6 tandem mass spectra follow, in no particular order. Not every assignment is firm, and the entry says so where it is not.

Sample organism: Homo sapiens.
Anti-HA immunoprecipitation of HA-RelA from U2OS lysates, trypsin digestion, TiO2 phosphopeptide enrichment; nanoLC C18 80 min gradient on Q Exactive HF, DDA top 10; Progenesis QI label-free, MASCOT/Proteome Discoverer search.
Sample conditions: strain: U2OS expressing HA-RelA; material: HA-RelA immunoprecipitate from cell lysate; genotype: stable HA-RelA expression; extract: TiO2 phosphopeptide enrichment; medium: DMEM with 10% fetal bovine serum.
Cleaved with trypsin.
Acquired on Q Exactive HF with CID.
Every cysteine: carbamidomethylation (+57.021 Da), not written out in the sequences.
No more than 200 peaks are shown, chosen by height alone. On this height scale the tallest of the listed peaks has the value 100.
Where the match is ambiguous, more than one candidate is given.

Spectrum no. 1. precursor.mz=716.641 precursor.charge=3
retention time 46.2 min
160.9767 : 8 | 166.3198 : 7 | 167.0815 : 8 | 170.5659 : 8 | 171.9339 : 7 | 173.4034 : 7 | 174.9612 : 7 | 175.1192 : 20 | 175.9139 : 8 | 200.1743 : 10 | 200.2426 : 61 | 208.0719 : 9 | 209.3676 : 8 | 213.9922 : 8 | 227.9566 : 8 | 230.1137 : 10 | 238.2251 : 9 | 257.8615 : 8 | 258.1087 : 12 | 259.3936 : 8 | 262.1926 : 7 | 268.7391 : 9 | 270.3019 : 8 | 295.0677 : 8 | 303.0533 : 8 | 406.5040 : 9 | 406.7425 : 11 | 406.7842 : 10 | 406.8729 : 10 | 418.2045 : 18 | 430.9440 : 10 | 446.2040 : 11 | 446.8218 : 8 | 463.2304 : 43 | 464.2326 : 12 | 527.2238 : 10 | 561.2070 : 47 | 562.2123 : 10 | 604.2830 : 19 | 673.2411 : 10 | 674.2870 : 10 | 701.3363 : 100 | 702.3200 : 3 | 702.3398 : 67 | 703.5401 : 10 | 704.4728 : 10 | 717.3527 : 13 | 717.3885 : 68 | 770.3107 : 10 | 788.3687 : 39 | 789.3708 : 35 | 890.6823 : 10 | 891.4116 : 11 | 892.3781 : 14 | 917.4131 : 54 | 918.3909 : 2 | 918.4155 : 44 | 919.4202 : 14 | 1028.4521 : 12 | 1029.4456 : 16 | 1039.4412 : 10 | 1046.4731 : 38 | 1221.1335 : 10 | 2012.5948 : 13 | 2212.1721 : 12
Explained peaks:
175.1192 → y1 +R
418.2045 → y3 +QD
604.2830 → y4 +W
701.3363 → y5 +P
788.3687 → y6 +S
917.4131 → y7 +E
1028.4521 → y8-NH3
208.0719 → b2-H2O
892.3781 → b9-H3PO4
527.2238 → int PWQD
702.3398 → y5 M+1
789.3708 → y6 M+1
918.4155 → y7 M+1
919.4202 → y7 M+2
Proposed sequence: [-17.0265]-QNS[+79.9663]PVTQDGIQESPWQDR
Assignment confidence: 75%
Could also be: [-17.0265]-QNSPVT[+79.9663]QDGIQESPWQDR, probability 10%

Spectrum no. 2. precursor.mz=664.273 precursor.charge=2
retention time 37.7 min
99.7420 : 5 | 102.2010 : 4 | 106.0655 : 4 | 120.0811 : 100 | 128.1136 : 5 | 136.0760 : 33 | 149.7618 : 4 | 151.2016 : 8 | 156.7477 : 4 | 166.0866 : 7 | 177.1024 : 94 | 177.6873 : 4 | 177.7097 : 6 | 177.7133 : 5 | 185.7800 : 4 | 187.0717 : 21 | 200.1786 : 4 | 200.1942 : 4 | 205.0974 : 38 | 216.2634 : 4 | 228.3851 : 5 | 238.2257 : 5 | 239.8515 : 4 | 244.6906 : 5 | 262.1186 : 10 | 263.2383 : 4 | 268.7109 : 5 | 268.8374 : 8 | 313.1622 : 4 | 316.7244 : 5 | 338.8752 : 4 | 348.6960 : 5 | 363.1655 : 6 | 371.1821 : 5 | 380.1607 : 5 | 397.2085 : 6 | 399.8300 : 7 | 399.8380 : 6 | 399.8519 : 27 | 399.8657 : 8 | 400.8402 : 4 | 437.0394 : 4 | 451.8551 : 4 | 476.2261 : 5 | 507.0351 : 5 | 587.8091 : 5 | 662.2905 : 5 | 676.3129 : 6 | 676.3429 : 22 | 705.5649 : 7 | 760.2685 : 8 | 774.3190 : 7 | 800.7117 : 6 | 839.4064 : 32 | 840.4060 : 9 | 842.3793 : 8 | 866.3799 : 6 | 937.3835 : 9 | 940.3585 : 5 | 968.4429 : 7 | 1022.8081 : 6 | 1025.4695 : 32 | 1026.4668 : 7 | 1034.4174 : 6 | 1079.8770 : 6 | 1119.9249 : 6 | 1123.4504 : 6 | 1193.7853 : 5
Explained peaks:
166.0866 → y1 +F
774.3190 → y6
937.3835 → y7 +Y
1123.4504 → y9 +GE
205.0974 → b2 +GF
262.1186 → b3 +G
676.3429 → y6-H3PO4
839.4064 → y7-H3PO4
968.4429 → y8-H3PO4
1025.4695 → y9-H3PO4
866.3799 → b8-H3PO4
177.1024 → a2
187.0717 → int GE
120.0811 → F immonium
136.0760 → Y immonium
840.4060 → y7-H3PO4 M+1
1026.4668 → y9-H3PO4 M+1
Proposed sequence: GFGEYSRS[+79.9663]PTF
Assignment confidence: 85%
Could also be: GFGEYS[+79.9663]RSPTF, probability 10%; GFGEYSRSPT[+79.9663]F, probability 5%

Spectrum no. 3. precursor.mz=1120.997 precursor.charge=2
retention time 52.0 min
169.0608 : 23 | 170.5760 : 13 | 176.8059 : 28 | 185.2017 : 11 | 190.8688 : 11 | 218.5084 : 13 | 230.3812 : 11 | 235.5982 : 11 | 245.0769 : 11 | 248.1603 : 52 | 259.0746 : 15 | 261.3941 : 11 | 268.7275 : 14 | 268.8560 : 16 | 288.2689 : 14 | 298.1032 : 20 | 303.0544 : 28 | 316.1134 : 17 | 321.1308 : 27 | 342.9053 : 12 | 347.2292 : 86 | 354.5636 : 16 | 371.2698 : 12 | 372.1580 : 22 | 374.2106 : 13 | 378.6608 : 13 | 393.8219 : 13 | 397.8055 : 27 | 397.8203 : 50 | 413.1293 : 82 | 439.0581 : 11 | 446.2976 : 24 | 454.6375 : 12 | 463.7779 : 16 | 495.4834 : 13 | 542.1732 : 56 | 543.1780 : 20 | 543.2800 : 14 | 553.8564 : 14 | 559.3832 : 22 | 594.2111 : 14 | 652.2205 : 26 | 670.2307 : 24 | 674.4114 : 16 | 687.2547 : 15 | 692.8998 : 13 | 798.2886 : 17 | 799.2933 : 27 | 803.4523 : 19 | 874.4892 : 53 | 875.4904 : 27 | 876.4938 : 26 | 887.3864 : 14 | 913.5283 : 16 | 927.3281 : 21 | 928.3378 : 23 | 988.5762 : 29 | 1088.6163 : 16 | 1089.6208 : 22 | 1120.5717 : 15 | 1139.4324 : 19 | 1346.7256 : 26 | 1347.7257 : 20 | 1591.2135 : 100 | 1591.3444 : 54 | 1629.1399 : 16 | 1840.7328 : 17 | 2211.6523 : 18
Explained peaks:
248.1603 → y2 +TK
347.2292 → y3 +V
446.2976 → y4 +V
559.3832 → y5 +L
674.4114 → y6 +D
803.4523 → y7 +E
874.4892 → y8 +A
1088.6163 → y10 +TI
169.0608 → b2-H3PO4
298.1032 → b3-H3PO4
413.1293 → b4-H3PO4
542.1732 → b5-H3PO4
670.2307 → b6-H3PO4
798.2886 → b7-H3PO4
927.3281 → b8-H3PO4
316.1134 → int AED
543.1780 → b5-H3PO4 M+1
875.4904 → y8 M+1
876.4938 → y8 M+2
928.3378 → b8-H3PO4 M+1
1089.6208 → y10 M+1
Proposed sequence: [+42.0106]-S[+79.9663]GEDEQQEQTIAEDLVVTK
Assignment confidence: 99%

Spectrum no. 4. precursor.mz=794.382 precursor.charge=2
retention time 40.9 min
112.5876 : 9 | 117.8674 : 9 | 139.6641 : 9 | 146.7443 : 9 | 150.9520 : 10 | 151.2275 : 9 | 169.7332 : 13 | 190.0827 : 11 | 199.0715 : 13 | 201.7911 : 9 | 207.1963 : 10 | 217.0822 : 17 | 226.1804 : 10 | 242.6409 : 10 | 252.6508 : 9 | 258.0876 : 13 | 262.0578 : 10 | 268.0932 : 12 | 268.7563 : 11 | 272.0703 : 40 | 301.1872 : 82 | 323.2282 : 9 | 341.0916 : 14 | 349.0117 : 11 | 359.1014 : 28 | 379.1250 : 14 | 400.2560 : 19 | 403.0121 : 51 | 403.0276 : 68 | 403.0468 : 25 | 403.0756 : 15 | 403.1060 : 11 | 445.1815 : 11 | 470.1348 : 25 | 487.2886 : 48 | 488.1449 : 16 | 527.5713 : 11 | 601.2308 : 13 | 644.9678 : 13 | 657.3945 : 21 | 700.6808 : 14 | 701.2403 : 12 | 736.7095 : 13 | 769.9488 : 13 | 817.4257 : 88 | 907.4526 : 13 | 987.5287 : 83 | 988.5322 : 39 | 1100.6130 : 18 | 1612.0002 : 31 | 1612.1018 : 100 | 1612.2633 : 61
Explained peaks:
301.1872 → y3 +GPK
400.2560 → y4 +V
487.2886 → y5 +S
657.3945 → y7 +AV
817.4257 → y8 +C
987.5287 → y10 +GI
1100.6130 → y11 +L
272.0703 → b2 +[-17.0265]-QC
359.1014 → b3 +S
488.1449 → b4 +E
601.2308 → b5 +L
341.0916 → b3-H2O
470.1348 → b4-H2O
199.0715 → int SE-H2O
217.0822 → int SE
988.5322 → y10 M+1
Proposed sequence: [-17.0265]-QCSELGICAVSVGPK
Assignment confidence: 99%

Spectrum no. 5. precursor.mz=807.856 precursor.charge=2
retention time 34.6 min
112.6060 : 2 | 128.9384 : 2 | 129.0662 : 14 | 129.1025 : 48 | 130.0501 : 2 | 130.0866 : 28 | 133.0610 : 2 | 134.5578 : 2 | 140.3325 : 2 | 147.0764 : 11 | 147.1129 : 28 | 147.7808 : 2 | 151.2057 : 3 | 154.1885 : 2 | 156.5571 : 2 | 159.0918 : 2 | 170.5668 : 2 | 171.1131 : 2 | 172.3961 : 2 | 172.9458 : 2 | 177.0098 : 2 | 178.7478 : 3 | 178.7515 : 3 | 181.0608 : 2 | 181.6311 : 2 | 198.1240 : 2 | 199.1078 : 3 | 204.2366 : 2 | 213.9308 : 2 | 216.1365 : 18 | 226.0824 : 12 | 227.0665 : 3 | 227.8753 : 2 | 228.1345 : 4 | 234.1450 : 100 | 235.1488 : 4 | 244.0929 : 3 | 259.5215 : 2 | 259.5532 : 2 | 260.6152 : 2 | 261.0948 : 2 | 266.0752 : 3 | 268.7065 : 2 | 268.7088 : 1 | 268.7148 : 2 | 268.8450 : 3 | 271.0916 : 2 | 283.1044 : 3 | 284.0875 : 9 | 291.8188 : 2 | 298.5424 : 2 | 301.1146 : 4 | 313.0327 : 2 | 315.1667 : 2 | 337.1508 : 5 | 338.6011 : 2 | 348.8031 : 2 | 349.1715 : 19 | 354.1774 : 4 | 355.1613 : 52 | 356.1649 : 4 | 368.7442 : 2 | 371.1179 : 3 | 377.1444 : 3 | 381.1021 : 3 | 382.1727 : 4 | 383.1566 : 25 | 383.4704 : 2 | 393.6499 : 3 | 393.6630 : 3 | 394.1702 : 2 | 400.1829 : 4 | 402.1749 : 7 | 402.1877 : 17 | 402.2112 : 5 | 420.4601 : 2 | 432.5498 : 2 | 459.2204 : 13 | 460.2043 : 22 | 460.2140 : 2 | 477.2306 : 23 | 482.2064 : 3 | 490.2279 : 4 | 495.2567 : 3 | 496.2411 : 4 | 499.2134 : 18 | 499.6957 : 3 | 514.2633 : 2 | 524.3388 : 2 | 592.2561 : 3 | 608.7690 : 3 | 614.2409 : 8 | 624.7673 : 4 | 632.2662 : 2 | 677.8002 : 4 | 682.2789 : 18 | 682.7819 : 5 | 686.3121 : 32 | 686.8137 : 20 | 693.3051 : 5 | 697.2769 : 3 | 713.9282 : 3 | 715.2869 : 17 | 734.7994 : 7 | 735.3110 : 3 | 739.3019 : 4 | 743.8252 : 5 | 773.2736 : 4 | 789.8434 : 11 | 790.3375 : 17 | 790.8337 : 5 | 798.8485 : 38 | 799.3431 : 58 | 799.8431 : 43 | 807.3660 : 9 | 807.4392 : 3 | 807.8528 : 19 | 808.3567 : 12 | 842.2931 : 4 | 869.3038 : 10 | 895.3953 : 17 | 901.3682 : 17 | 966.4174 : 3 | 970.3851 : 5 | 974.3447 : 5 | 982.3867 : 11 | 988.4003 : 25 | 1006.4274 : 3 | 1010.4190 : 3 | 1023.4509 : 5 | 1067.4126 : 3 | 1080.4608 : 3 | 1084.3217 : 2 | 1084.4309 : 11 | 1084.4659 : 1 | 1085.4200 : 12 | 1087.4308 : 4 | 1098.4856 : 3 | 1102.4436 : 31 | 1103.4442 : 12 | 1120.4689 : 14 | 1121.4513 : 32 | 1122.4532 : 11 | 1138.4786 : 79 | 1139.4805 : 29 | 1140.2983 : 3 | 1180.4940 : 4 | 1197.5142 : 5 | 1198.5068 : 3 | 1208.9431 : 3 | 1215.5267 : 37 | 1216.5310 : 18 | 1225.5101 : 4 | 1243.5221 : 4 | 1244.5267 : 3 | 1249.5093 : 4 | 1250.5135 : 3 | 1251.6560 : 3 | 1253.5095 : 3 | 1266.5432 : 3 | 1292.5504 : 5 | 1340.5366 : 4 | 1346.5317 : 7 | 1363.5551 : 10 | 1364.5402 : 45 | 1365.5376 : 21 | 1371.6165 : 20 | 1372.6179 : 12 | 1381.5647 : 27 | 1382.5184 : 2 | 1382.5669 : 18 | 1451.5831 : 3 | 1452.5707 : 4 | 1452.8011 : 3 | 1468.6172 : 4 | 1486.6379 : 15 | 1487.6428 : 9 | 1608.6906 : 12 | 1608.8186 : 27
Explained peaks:
147.1129 → y1 +K
234.1450 → y2 +S
349.1715 → y3 +D
477.2306 → y4 +Q
592.2561 → y5 +D
693.3051 → y6 +T
1023.4509 → b9
1138.4786 → b10 +D
1266.5432 → b11 +Q
1381.5647 → b12 +D
734.7994 → b13²⁺ +S
129.1025 → y1-H2O
130.0866 → y1-NH3
216.1365 → y2-H2O
459.2204 → y4-H2O
460.2043 → y4-NH3
1006.4274 → b9-NH3
1120.4689 → b10-H2O
1121.4513 → b10-NH3
1249.5093 → b11-NH3
624.7673 → b11-H2O²⁺
1363.5551 → b12-H2O
1364.5402 → b12-NH3
682.2789 → b12-H2O²⁺
798.8485 → prec-H2O²⁺
799.3431 → prec-NH3²⁺
807.8528 → prec²⁺
244.0929 → int DQ
235.1488 → y2 M+1
682.7819 → b12-H2O²⁺ M+1
799.8431 → prec-NH3²⁺ M+1
808.3567 → prec²⁺ M+1
1122.4532 → b10-NH3 M+1
1139.4805 → b10 M+1
1250.5135 → b11-NH3 M+1
1365.5376 → b12-NH3 M+1
1382.5669 → b12 M+1
Proposed sequence: RDGVLDS[+79.9663]VTDQDSK
Assignment confidence: 90%

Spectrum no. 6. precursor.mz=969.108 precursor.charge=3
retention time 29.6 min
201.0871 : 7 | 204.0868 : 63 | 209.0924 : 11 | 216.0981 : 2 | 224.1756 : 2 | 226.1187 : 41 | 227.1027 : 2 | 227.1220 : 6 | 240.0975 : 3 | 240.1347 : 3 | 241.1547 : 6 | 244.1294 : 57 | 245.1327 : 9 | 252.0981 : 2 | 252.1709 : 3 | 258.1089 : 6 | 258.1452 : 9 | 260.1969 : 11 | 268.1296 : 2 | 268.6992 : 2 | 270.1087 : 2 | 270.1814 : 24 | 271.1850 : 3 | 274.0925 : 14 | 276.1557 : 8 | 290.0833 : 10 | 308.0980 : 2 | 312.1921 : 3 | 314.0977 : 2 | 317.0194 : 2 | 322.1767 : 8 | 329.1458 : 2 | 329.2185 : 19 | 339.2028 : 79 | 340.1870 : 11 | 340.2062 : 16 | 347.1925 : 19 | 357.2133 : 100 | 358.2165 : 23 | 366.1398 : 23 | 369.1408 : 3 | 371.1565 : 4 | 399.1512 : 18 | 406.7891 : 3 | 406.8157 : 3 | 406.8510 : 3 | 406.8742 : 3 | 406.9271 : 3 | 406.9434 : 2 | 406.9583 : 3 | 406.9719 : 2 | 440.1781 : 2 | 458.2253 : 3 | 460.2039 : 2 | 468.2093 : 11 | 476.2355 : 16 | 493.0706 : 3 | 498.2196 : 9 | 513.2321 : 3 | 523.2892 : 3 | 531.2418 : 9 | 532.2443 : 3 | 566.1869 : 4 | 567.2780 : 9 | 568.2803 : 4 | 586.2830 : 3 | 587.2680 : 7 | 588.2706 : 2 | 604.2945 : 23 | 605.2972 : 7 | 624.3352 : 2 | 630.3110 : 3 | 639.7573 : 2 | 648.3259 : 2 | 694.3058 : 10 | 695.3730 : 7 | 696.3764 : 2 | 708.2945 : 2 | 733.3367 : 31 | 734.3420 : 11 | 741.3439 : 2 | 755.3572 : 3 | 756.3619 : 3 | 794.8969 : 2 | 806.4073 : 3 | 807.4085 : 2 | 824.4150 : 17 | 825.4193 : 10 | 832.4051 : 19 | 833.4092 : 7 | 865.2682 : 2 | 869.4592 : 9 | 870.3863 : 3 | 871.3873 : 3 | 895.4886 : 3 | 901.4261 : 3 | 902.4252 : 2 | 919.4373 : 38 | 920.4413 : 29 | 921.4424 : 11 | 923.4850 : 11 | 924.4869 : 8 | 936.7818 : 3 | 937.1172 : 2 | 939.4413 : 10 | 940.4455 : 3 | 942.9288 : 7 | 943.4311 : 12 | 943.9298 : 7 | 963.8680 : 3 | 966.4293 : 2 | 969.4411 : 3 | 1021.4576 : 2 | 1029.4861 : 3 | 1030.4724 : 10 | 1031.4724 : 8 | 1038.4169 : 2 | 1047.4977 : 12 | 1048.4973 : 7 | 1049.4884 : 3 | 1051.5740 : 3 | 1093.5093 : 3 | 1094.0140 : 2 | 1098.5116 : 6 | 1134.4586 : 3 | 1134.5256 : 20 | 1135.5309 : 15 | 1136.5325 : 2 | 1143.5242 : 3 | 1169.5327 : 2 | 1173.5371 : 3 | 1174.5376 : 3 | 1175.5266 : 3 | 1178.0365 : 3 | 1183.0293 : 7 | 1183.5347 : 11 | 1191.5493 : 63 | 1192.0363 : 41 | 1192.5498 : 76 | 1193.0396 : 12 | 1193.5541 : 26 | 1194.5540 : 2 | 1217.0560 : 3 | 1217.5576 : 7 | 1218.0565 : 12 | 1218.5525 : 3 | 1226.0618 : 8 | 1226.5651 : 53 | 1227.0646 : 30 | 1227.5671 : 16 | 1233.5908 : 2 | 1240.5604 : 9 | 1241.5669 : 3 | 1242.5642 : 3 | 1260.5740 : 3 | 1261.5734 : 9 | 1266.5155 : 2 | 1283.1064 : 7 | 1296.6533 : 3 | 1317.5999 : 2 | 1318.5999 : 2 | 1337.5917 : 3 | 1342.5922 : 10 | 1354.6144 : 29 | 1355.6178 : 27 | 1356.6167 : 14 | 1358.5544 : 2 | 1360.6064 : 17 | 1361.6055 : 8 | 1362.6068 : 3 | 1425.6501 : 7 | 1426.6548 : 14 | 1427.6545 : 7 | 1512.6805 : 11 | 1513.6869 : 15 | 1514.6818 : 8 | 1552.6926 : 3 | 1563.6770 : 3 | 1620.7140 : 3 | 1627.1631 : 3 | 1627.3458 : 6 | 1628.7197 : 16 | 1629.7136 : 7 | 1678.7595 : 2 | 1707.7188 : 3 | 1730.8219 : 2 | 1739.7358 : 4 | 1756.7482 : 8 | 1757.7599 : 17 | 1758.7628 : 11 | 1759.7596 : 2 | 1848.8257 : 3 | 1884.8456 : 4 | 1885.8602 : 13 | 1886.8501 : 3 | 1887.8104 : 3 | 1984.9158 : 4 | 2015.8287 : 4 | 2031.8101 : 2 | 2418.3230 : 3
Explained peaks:
276.1557 → y2 +EK
347.1925 → y3 +A
476.2355 → y4 +E
604.2945 → y5 +Q
733.3367 → y6 +E
832.4051 → y7 +V
919.4373 → y8 +S
1047.4977 → y9 +Q
1134.5256 → y10 +S
1191.5493 → y11 +G
1354.6144 → y12 +Y
1425.6501 → y13 +A
1512.6805 → y14 +S
1756.7482 → y16 +ED
1884.8456 → y17 +K
942.9288 → y17²⁺
244.1294 → b2 +DK
357.2133 → b3 +L
1021.4576 → b9
258.1452 → y2-H2O
458.2253 → y4-H2O
586.2830 → y5-H2O
587.2680 → y5-NH3
901.4261 → y8-H2O
1029.4861 → y9-H2O
1030.4724 → y9-NH3
1173.5371 → y11-H2O
1337.5917 → y12-NH3
1739.7358 → y16-NH3
1226.0618 → y23-H3PO4²⁺
226.1187 → b2-H2O
227.1027 → b2-NH3
339.2028 → b3-H2O
340.1870 → b3-NH3
523.2892 → b5-H2O
624.3352 → b6-H3PO4
695.3730 → b7-H3PO4
824.4150 → b8-H3PO4
923.4850 → b9-H3PO4
1051.5740 → b10-H3PO4
1261.5734 → b11-NH3
648.3259 → b12-H3PO4²⁺
329.2185 → a3
201.0871 → int AE
216.0981 → int SQ
240.0975 → int EQ-H2O
258.1089 → int EQ
329.1458 → int QEA
460.2039 → int KEDS
566.1869 → int PST[+79.9663]AE
227.1220 → b2-H2O M+1
245.1327 → b2 M+1
340.2062 → b3-H2O M+1
358.2165 → b3 M+1
588.2706 → y5-NH3 M+1
605.2972 → y5 M+1
696.3764 → b7-H3PO4 M+1
734.3420 → y6 M+1
825.4193 → b8-H3PO4 M+1
833.4092 → y7 M+1
902.4252 → y8-H2O M+1
920.4413 → y8 M+1
921.4424 → y8 M+2
924.4869 → b9-H3PO4 M+1
943.4311 → y17²⁺ M+1
943.9298 → y17²⁺ M+2
1031.4724 → y9-NH3 M+1
1048.4973 → y9 M+1
1135.5309 → y10 M+1
1136.5325 → y10 M+2
1174.5376 → y11-H2O M+1
1192.5498 → y11 M+1
1193.5541 → y11 M+2
1194.5540 → y11 M+3
1355.6178 → y12 M+1
1356.6167 → y12 M+2
1513.6869 → y14 M+1
1514.6818 → y14 M+2
Proposed sequence: DKLPST[+79.9663]AEVKEDSAYGSQSVEQEAEK
Assignment confidence: 55%
Could also be: DKLPS[+79.9663]TAEVKEDSAYGSQSVEQEAEK, probability 45%